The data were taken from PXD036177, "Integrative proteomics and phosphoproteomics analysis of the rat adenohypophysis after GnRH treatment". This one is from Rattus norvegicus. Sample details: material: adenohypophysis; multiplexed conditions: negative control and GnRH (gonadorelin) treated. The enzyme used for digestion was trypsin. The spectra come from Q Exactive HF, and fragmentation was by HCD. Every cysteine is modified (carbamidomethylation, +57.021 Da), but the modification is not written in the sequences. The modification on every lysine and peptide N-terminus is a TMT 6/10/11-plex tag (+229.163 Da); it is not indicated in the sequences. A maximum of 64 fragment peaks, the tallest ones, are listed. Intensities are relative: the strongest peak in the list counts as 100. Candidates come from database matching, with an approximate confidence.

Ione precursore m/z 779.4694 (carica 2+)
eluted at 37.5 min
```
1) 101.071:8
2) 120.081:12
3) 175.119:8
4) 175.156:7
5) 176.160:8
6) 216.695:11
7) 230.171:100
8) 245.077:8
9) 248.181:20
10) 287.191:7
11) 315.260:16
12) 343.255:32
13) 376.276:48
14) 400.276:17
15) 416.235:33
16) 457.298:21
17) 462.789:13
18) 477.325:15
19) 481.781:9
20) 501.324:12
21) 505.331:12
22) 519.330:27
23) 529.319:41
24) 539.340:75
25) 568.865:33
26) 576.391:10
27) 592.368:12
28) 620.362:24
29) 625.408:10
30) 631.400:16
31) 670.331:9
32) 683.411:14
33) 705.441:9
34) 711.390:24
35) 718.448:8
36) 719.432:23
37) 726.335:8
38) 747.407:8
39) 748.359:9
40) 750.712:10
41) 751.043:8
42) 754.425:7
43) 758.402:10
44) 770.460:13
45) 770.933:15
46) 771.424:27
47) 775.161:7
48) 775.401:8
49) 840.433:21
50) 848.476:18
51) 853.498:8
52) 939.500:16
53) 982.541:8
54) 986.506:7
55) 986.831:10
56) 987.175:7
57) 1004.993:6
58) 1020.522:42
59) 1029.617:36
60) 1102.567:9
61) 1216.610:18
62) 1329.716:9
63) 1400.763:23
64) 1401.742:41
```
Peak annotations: 376.276: y1+ +K; 477.325: y2+ +T; 576.391: y3+ +V; 705.441: y4+ +E; 1029.617: y7+ +PQV; 287.191: b1+ +G; 416.235: b2+ +E; 529.319: b3+ +L; 754.425: b5+ +PQ; 853.498: b6+ +V; 982.541: b7+ +E; 501.324: a3+; 770.460: p-H2O++; 101.071: Imm-Q; 230.171: cleaved tag
Ranked matches:
* GELPQVEVTK, probability 0.99
Molecular formula: C64[13C]8H122N14[15N]2O21
Monoisotopic mass: 1556.9180 Da
Mass error: +4.0 ppm
Measured neutral mass: 1556.924 Da